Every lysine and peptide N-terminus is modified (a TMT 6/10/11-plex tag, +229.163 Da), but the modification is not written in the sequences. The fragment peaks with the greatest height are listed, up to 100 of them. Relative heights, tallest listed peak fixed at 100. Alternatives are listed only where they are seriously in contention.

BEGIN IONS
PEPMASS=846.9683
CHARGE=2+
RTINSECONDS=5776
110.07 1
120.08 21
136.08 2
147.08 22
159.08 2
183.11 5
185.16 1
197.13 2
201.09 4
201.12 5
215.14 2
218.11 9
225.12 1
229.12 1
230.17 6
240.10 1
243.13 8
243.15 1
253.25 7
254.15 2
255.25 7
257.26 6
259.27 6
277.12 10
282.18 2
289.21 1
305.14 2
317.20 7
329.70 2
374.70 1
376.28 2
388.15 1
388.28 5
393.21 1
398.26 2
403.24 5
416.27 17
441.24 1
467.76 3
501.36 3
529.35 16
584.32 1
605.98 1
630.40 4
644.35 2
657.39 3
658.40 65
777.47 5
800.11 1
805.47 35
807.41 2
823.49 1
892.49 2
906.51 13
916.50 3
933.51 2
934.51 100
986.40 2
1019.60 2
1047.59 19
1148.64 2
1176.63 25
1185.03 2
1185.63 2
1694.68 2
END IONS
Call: SVLEFEIEVLSAQ (prob. 0.99)
Chemical formula: C74[13C]4H126N15[15N]O25; Share of listed intensity explained: 85%; Organism: Pisum sativum; Precursor neutral mass: 1691.922 Da
Fragment annotation:
147.08 → y1+
218.11 → y2+
305.14 → y3+
317.20 → b1+
416.27 → b2+
529.35 → b3+
658.40 → b4+
805.47 → b5+
934.51 → b6+
1047.59 → b7+
1176.63 → b8+
201.09 → y2-NH3+
398.26 → b2-H2O+
916.50 → b6-H2O+
289.21 → a1+
388.28 → a2+
501.36 → a3+
630.40 → a4+
777.47 → a5+
906.51 → a6+
1019.60 → a7+
1148.64 → a8+
159.08 → internal-SA
183.11 → internal-LS-H2O
201.12 → internal-LS
215.14 → internal-LE-CO
225.12 → internal-LE-H2O
229.12 → internal-EV
243.13 → internal-LE
277.12 → internal-EF
120.08 → imm. F
230.17 → intact tag

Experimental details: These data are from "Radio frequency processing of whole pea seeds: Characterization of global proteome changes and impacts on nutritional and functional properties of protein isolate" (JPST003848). organism=Lathyrus oleraceus subsp. oleraceus. Sample conditions: material: seed protein isolate. Digestion protease: trypsin. What were the spectra measured on? Q Exactive.